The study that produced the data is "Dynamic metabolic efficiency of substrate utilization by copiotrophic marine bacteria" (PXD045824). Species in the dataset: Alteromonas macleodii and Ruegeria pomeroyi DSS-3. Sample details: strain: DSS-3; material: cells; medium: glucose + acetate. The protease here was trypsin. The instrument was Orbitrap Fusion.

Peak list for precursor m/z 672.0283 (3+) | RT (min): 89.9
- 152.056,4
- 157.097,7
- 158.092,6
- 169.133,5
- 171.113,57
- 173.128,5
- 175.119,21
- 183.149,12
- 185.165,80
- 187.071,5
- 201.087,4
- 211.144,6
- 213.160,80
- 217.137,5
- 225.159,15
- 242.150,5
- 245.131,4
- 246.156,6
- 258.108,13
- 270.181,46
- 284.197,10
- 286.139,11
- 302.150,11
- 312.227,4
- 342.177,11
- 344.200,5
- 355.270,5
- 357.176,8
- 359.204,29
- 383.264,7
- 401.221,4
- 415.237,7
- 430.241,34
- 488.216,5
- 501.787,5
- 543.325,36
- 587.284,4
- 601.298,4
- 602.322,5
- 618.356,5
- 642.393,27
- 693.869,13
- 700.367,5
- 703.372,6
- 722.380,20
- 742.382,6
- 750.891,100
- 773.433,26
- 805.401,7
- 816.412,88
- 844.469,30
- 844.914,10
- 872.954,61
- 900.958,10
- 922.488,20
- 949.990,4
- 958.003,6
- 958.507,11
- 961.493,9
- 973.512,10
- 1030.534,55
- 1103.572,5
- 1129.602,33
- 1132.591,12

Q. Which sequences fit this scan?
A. VAVLMGGPSAEREVSLVSGR (prob. 99%)

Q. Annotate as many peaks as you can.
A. 175.119 = y1 +R | 618.356 = y6 | 501.787 = y9^2+ +REV | 693.869 = y13^2+ | 722.380 = y14^2+ +G | 750.891 = y15^2+ +G | 816.412 = y16^2+ +M | 872.954 = y17^2+ +L | 922.488 = y18^2+ +V | 958.003 = y19^2+ +A | 171.113 = b2 +VA | 270.181 = b3 +V | 383.264 = b4 +L | 742.382 = b15^2+ | 158.092 = y1-NH3 | 355.270 = a4 | 185.165 = int(VL-CO) | 201.087 = int(AE) | 213.160 = int(VL) | 217.137 = int(LM-CO) | 245.131 = int(LM) | 284.197 = int(AVL) | 302.150 = int(LMG) | 344.200 = int(VLM) | 401.221 = int(VLMG) | 415.237 = int(AVLM) | 958.507 = y19^2+ 13C